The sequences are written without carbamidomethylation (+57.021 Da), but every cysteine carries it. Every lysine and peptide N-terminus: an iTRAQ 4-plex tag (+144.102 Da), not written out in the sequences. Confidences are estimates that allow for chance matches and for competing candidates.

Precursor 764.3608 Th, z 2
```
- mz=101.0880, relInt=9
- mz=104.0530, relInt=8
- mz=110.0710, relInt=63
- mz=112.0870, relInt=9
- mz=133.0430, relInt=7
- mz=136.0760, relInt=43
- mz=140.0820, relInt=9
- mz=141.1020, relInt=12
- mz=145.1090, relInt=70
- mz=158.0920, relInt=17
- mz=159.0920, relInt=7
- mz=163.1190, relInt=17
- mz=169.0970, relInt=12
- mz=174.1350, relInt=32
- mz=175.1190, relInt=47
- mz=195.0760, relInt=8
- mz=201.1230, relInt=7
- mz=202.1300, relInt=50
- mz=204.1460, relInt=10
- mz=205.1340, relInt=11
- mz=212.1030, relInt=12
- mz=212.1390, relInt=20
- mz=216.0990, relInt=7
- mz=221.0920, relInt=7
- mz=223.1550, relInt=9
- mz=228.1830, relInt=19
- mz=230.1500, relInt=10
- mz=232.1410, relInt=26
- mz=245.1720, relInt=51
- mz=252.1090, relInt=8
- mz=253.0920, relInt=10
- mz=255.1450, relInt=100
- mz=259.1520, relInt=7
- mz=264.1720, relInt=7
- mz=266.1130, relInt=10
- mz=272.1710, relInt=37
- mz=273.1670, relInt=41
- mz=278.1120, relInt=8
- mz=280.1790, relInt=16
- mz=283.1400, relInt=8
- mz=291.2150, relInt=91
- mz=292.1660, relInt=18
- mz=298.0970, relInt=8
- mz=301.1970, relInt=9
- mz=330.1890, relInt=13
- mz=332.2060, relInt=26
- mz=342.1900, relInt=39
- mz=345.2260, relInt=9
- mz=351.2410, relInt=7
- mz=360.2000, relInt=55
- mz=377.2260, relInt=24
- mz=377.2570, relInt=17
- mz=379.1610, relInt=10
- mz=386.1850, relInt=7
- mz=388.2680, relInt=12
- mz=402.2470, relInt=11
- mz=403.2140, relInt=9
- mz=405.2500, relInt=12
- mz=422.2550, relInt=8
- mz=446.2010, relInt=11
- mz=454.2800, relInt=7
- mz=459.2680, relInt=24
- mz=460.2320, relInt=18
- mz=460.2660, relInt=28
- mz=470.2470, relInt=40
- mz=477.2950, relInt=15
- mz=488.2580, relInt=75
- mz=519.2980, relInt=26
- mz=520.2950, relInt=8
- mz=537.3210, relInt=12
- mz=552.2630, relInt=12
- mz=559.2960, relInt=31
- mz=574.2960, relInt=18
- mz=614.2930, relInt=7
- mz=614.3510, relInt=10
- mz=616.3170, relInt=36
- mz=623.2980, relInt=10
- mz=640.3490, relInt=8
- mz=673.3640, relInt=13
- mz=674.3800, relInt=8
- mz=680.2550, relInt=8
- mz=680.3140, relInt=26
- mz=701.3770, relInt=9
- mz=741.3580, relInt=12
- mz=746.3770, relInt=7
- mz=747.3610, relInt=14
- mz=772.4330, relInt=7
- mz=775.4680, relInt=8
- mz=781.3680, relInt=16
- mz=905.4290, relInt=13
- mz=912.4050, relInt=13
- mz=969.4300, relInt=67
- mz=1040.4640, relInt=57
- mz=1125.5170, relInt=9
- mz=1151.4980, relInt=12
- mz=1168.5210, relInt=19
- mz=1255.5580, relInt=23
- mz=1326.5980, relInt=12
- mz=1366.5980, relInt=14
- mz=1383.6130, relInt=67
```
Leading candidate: GASQAGMTGYGMPR (prob. 99%)
Modifications: only the fixed ones; Chemical formula: C60[13C]3H102N19[15N]O20S2; Calculated monoisotopic mass: 1526.7092 Da; Mass error: -1.4 ppm; Explained intensity: 58%; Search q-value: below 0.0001; Precursor neutral mass: 1526.707 Da
Peaks accounted for:
175.12  y1
272.17  y2
403.21  y3
460.23  y4
623.30  y5
680.31  y6
781.37  y7
912.41  y8
969.43  y9
1040.46  y10
1168.52  y11
1255.56  y12
1326.60  y13
202.13  b1
273.17  b2
360.20  b3
488.26  b4
559.30  b5
616.32  b6
747.36  b7
905.43  b9
1125.52  b11
158.09  y1-NH3
255.15  y2-NH3
386.19  y3-NH3
1151.50  y11-NH3
342.19  b3-H2O
470.25  b4-H2O
174.14  a1
245.17  a2
332.21  a3
460.27  a4
216.10  SQ internal
221.09  GY internal
278.11  GYG internal
379.16  TGYG internal
104.05  immonium M
112.09  immonium R-NH3
136.08  immonium Y
145.11  tag ion

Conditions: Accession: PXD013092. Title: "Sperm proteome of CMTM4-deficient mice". The material is from Mus musculus. Experimental condition: material: sperm; itraq mix: Cmtm4 knockout and wild type. The sample was digested using trypsin. Spectra from Q Exactive.